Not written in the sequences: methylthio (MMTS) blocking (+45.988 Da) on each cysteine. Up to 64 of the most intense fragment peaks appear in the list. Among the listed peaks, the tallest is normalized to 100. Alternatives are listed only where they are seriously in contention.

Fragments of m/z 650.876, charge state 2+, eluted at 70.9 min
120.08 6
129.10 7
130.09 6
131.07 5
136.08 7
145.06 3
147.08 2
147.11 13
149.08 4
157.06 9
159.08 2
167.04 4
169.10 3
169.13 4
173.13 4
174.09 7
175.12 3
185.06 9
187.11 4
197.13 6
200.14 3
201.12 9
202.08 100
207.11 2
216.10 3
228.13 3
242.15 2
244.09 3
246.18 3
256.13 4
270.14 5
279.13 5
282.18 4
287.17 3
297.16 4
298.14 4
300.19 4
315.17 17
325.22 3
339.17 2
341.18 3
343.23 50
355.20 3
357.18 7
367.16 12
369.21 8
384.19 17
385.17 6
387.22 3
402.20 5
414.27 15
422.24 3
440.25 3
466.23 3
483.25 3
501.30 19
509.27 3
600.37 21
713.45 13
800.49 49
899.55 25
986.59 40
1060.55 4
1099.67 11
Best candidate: SNLSVSIVSAPVK (99%)
Modified residues: none
Theoretical neutral mass: 1299.7398 Da
Matched intensity: 82%
Termini: one end was not made by the enzyme
Order taken from the database: S1-N2
Annotated peaks:
y1-H2O: 129.10
y1-NH3: 130.09
y1: 147.11
SA internal: 159.08
AP internal: 169.10
PV-CO internal: 169.13
LS-CO internal: 173.13
a2: 174.09
b2-NH3: 185.06
SV internal: 187.11
PV internal: 197.13
NL-CO internal: 200.14
LS internal: 201.12
b2: 202.08
NL internal: 228.13
y2: 246.18
SAP internal: 256.13
LSV-H2O internal: 282.18
a3: 287.17
b3-H2O: 297.16
b3-NH3: 298.14
LSV internal: 300.19
b3: 315.17
y3-H2O: 325.22
y3: 343.23
VSAP internal: 355.20
b4-H2O: 384.19
b4-NH3: 385.17
LSVS internal: 387.22
b4: 402.20
y4: 414.27
b5-H2O: 483.25
y5: 501.30
y6: 600.37
y7: 713.45
y8: 800.49
y9: 899.55
y10: 986.59
y11: 1099.67

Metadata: The specimen is from Marchantia polymorpha. Enzymatic digestion was performed using trypsin. The fragmentation method was HCD, and the measurements were made on Orbitrap Exploris 480.